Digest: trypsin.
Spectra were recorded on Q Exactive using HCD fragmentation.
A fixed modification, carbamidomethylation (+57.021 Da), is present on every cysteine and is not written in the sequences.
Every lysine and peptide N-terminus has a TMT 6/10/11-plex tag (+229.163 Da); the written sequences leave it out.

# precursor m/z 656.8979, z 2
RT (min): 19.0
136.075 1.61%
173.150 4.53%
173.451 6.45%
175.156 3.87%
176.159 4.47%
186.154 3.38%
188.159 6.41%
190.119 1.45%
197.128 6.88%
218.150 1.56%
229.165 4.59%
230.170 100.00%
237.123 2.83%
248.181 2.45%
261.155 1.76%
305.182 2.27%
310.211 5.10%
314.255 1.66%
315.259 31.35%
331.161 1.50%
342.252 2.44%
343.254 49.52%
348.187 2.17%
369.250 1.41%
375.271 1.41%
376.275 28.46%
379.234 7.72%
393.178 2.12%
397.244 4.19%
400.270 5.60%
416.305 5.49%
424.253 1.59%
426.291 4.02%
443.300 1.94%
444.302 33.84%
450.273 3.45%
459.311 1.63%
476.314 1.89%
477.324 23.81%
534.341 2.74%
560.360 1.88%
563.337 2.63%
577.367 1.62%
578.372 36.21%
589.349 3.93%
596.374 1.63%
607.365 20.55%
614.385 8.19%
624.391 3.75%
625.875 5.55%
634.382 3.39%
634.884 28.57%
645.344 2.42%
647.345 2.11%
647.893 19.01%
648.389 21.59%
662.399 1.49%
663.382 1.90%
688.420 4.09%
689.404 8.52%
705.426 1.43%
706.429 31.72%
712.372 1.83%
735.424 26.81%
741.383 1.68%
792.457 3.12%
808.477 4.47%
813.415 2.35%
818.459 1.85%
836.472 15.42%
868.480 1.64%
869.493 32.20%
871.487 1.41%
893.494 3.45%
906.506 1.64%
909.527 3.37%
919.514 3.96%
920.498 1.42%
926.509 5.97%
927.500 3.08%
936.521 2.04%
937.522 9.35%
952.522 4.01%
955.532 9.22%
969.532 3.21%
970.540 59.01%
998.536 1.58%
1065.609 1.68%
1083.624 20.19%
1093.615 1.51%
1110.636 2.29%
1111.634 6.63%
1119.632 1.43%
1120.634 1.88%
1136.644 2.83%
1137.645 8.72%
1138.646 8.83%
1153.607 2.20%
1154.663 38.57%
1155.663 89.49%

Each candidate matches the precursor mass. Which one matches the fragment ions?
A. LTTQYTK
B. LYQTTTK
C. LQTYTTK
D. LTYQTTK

Answer: D
Totals of matched b and y ions: 8 for A, 9 for B, 8 for C and 12 for D.

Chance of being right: 99%
Assignments: immonium Y 136.08, cleaved tag 230.17, a1 315.26, internal-QTT 331.16, b1 343.25, y1 376.28, internal-TYQ 393.18, a2 416.31, b2-H2O 426.29, b2 444.30, y2-H2O 459.31, y2 477.32, y3-H2O 560.36, y3 578.37, b3-H2O 589.35, b3 607.37, precursor-H2O++ 647.89, precursor-NH3++ 648.39, y4-H2O 688.42, y4-NH3 689.40, y4 706.43, b4 735.42, a5 808.48, b5-H2O 818.46, b5 836.47, y5 869.49, a6 909.53, b6-H2O 919.51, b6-NH3 920.50, b6 937.52, y6-H2O 952.52, y6 970.54